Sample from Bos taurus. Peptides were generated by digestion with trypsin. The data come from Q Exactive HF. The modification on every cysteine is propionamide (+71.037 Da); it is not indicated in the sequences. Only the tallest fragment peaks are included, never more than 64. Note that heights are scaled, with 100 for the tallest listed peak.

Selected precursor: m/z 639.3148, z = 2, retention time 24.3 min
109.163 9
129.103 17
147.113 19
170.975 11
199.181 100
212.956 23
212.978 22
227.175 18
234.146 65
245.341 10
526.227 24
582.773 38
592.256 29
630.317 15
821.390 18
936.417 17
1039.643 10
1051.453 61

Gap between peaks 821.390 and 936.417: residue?
The difference is 115.027, which corresponds to aspartate (D), residue mass 115.027.

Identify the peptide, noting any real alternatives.
1) LLDDTKDQDSK (firm, 99%)

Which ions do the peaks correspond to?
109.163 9 unknown
129.103 17 y(1)-H2O+
147.113 19 y(1)+
170.975 11 unknown
199.181 100 a(2)+
212.956 23 unknown
212.978 22 unknown
227.175 18 b(2)+
234.146 65 y(2)+
245.341 10 unknown
526.227 24 y(9)++
582.773 38 y(10)++
592.256 29 y(5)+
630.317 15 parent-H2O++
821.390 18 y(7)+
936.417 17 y(8)+
1039.643 10 unknown
1051.453 61 y(9)+

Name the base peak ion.
m/z: 199.181 | Ion: a(2)+ | Description: the first 2 residues (LL), charge 1+, minus CO

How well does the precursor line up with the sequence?
+0.3 ppm, based on a calculated m/z of 639.3146.